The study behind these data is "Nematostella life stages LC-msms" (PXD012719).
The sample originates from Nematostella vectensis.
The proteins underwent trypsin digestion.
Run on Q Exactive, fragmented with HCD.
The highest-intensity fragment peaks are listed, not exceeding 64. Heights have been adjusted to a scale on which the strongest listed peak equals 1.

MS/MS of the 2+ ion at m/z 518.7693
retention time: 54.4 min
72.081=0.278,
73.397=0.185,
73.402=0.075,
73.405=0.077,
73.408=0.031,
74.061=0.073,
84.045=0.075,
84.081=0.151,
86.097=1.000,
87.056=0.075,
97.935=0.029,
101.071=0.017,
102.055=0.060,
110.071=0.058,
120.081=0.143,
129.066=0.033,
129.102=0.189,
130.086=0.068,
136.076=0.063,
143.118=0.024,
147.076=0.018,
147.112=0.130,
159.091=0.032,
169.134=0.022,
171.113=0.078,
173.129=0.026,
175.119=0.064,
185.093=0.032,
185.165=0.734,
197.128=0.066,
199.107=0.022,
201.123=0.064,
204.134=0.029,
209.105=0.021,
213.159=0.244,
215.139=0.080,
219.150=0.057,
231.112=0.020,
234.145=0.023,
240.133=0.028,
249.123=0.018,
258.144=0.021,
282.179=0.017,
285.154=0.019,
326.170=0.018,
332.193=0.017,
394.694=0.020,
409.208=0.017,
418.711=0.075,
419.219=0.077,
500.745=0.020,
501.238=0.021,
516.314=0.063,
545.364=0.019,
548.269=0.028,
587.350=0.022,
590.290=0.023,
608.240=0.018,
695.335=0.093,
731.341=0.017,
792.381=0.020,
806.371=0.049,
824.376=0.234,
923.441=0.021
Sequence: LVEFENASK
Confidence in the match: confident
Monoisotopic mass: 1035.5237 Da | Precursor mass error: +0.4 ppm | Explained intensity: 67% | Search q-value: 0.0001
What each peak is:
72.081,imm(V)
84.045,imm(E-H2O)
84.081,imm(K-NH3)
86.097,imm(L/I)
87.056,imm(N)
102.055,imm(E)
120.081,imm(F)
129.102,y1-H2O
130.086,y1-NH3
147.112,y1
185.165,a2
213.159,b2
234.145,y2
419.219,y4
548.269,y5
695.335,y6
806.371,y7-H2O
824.376,y7
923.441,y8